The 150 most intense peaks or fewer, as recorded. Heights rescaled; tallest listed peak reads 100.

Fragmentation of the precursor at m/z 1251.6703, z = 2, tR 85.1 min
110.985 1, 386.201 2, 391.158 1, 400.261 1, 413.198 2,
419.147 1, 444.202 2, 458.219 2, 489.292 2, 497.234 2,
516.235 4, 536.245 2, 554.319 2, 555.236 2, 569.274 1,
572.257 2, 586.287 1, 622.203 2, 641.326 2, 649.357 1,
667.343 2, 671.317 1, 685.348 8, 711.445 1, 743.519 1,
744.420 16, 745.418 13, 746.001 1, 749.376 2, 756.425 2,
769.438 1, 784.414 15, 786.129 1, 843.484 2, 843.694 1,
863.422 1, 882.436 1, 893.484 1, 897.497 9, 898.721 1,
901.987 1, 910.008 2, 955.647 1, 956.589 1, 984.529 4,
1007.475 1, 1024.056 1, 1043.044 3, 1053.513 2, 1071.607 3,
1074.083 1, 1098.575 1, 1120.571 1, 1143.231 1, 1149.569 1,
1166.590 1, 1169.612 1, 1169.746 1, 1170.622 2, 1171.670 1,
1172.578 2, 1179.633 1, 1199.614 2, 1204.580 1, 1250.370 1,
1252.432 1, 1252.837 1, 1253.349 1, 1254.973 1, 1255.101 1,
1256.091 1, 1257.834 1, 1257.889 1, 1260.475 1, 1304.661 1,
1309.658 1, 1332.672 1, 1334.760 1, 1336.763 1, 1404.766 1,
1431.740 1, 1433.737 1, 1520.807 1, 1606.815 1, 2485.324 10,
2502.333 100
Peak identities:
744.420  y8
843.484  y9
1071.607  y11
1404.766  y14
458.219  b4
572.257  b6
685.348  b7
784.414  b8
897.497  b9
984.529  b10
1098.575  b11
1169.612  b12
1332.672  b13
1431.740  b14
497.234  b5-H2O
555.236  b6-NH3
667.343  b7-H2O
756.425  a8
2502.333  parent
386.201  internal ISNA
745.418  y8 M+1
Plausible peptides:
1. VQETGGIVISNAYVDLVPASAISAK | probable
Elemental formula: C111H184N28O37; Intensity explained: 69%; Cleavages seen: 12 of 24; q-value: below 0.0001

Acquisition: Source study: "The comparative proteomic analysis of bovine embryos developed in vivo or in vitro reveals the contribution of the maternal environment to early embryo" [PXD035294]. The origin of the sample is Bos taurus. Conditions of this sample: material: pool of 4 embryos; time: 4-6 cell stage. Digestion was done with trypsin. Instrument: timsTOF.